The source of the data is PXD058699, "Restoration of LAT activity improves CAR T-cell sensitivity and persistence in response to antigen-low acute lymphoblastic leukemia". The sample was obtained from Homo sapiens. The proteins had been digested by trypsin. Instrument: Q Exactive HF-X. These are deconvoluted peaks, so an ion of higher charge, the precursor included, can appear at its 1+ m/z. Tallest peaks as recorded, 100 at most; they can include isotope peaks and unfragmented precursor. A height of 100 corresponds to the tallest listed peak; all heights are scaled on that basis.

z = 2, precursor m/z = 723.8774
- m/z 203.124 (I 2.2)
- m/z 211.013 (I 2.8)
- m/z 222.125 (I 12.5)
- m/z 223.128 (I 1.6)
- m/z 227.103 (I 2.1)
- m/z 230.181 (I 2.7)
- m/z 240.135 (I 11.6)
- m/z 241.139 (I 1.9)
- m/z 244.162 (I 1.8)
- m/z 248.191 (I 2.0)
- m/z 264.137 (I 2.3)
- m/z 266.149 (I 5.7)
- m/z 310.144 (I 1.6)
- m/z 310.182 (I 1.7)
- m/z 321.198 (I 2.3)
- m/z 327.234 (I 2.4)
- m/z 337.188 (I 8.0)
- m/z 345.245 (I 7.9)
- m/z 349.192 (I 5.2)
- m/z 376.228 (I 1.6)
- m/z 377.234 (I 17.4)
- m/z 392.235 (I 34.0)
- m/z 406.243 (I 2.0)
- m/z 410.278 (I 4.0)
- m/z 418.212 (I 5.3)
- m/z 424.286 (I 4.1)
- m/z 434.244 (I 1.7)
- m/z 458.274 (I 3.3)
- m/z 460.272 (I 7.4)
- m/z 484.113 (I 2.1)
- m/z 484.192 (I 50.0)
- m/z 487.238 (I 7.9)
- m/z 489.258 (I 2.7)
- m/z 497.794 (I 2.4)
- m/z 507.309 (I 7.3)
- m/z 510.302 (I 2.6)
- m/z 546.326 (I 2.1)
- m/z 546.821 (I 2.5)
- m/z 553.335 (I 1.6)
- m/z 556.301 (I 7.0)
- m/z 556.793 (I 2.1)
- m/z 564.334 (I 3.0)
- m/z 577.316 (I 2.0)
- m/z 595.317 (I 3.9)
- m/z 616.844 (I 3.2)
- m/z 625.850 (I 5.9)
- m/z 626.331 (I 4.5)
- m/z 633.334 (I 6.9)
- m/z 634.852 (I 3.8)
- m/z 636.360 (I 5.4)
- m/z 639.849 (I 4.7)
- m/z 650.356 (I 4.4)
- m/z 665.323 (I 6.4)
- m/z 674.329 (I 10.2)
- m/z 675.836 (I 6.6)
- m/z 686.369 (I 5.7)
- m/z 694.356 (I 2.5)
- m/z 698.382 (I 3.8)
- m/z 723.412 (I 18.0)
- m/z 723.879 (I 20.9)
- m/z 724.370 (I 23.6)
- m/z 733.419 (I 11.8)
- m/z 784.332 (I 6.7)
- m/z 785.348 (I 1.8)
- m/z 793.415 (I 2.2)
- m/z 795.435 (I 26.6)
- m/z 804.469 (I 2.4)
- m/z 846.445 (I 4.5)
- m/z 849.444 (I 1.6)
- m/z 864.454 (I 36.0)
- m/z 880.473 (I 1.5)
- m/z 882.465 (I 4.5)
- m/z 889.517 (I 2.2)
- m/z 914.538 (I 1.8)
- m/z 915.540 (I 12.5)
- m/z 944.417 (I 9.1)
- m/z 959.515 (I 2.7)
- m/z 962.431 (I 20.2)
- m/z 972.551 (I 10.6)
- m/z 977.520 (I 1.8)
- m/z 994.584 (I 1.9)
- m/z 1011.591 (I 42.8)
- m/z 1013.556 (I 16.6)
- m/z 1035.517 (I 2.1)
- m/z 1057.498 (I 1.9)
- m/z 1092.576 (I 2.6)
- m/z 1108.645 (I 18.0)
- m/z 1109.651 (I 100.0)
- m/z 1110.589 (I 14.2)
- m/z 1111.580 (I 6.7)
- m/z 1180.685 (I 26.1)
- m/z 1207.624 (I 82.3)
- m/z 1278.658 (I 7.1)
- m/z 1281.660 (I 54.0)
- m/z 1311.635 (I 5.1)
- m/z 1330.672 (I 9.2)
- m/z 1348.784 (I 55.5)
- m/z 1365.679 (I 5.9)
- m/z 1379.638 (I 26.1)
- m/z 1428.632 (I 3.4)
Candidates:
1. APAPPPK(+4.03)PET(+79.97)PEK(+4.03) [99%]
Elemental formula: C62H92[2H]8N15O22P
Precursor mass error: -0.3 ppm
Backbone bonds with an ion: 7 of 12
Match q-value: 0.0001
Protein match: Proline-rich protein 12 (PRR12, Q9ULL5)
Protein positions: 1696-1708
Protein's organism: Homo sapiens
Neutral mass: 1445.740 Da
Order taken from the database: A1-P2, P6-K7, P8-E9, P11-K13
Peak identities:
  377.234 y3
  784.332 y6
  1110.589 y9
  1207.624 y10
  1278.658 y11
  240.135 b3
  337.188 b4
  434.244 b5
  889.517 b9
  460.272 y4-H3PO4
  686.369 y6-H3PO4
  915.540 y8-H3PO4
  458.274 y8-H3PO4^2
  1092.576 y9-H2O
  1109.651 y10-H3PO4
  595.317 y10-H2O^2
  1180.685 y11-H3PO4
  222.125 b3-H2O
  972.551 b10-H3PO4
  406.243 a5
  723.879 prec^2
  266.149 internal PAP
  327.234 internal PPK(+4.03)
  424.286 internal PPPK(+4.03)
  223.128 b3-H2O 13C
  241.139 b3 13C